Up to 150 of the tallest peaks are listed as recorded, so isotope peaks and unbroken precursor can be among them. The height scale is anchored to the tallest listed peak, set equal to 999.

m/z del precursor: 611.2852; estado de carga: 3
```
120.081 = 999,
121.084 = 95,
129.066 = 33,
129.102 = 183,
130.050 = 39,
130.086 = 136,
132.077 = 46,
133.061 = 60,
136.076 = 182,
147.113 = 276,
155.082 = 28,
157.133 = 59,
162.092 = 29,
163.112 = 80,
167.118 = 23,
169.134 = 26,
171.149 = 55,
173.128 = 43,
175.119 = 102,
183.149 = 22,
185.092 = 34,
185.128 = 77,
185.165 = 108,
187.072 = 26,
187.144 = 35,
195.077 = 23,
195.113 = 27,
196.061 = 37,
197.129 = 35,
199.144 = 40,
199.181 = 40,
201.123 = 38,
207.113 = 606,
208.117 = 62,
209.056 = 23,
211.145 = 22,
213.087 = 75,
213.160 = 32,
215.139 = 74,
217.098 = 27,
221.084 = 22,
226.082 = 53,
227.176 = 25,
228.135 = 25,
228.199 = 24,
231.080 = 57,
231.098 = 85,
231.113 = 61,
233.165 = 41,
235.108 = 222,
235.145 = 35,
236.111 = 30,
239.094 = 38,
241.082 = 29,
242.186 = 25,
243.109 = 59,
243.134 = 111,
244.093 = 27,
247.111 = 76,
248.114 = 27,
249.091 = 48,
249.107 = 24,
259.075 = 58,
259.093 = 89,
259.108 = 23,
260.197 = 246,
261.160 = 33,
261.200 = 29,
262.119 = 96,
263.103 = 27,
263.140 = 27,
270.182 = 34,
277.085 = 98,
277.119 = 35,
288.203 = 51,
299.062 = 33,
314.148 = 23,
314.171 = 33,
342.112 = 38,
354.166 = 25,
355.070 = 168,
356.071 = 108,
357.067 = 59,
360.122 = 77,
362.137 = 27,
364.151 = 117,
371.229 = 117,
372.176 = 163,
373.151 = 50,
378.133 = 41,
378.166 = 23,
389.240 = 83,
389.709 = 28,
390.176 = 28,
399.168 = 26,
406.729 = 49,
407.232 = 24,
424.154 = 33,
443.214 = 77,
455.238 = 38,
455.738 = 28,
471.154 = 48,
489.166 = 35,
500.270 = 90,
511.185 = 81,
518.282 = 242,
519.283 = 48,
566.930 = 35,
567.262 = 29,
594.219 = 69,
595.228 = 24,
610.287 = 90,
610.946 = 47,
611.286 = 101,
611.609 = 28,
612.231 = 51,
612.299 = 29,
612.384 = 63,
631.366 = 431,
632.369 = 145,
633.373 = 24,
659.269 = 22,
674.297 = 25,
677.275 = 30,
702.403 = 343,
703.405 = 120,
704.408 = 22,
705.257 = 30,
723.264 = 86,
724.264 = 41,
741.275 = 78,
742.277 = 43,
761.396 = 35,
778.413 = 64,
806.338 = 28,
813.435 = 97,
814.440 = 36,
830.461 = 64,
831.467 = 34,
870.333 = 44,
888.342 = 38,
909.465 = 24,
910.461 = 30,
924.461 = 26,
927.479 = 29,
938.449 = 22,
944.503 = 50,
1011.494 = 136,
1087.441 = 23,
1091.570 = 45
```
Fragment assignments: {"147.11": "y1 +K", "260.20": "y2 +I", "389.24": "y3 +E", "518.28": "y4 +E", "631.37": "y5 +L", "702.40": "y6 +A", "830.46": "y7 +Q", "944.50": "y8 +N", "1091.57": "y9 +F", "235.11": "b2 +SF", "364.15": "b3 +E", "511.19": "b4 +M[Oxidation]", "741.28": "b6 +TE", "888.34": "b7 +F", "129.10": "y1-H2O", "130.09": "y1-NH3", "242.19": "y2-H2O", "371.23": "y3-H2O", "500.27": "y4-H2O", "813.44": "y7-NH3", "406.73": "y7-H2O^2+", "927.48": "y8-NH3", "217.10": "b2-H2O", "594.22": "b5-H2O", "677.28": "b6-CH4SO", "723.26": "b6-H2O", "870.33": "b7-H2O", "207.11": "a2", "611.29": "precursor^3+", "157.13": "int AL-CO", "185.13": "int AL", "213.09": "int TE-H2O", "215.14": "int LE-CO", "231.08": "int M[Oxidation]T-H2O", "231.10": "int TE", "241.08": "int EE-H2O", "243.11": "int NQ", "243.13": "int LE", "249.09": "int M[Oxidation]T", "259.08": "int EM[Oxidation]-H2O", "259.09": "int EE", "259.11": "int FE-H2O", "262.12": "int FN", "277.09": "int EM[Oxidation]", "277.12": "int FE", "314.15": "int NQA", "314.17": "int ALE", "354.17": "int LEE-H2O", "360.12": "int EM[Oxidation]T-H2O", "372.18": "int LEE", "378.13": "int EM[Oxidation]T", "378.17": "int TEF", "390.18": "int FNQ", "424.15": "int FEM[Oxidation]", "443.21": "int ALEE", "120.08": "Imm-F", "121.08": "Imm-F 13C", "208.12": "a2 13C", "236.11": "b2 13C", "261.20": "y2 13C", "407.23": "y7-H2O^2+ 13C", "519.28": "y4 13C", "595.23": "b5-H2O 13C", "632.37": "y5 13C", "633.37": "y5 13C2", "703.41": "y6 13C", "704.41": "y6 13C2", "724.26": "b6-H2O 13C", "742.28": "b6 13C", "814.44": "y7-NH3 13C", "831.47": "y7 13C"}
Suggested sequence: SFEM[Oxidation]TEFNQALEEIK (confident)
Modified residues: oxidation on M4
Chemical formula: C80H122N18O29S
Calculated mass: 1830.8346 Da
Error: -0.4 ppm
Matched intensity: 68%
Bond coverage: 12 of 14
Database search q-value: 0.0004
Observed mass: 1830.834 Da
Stretches of unproven order: S1-F2, T5-E6

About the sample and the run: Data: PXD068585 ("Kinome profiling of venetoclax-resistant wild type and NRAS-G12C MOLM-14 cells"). The sample derives from Homo sapiens. The study asks how acute myeloid leukemia cells become resistant to venetoclax and gilteritinib, with RAS pathway stimulation as the suspected cause. Kinome profiling by multiplexed kinase inhibitor bead enrichment compared MOLM-14 cells with wild type or G12C-mutant NRAS, either treatment-naive or venetoclax resistant. Recorded for this sample: strain: MOLM-14; material: cells; genotype: NRAS G12C; extract: multiplexed kinase inhibitor bead enrichment. The protease used was trypsin. Note that the data were acquired on Q Exactive HF with HCD fragmentation.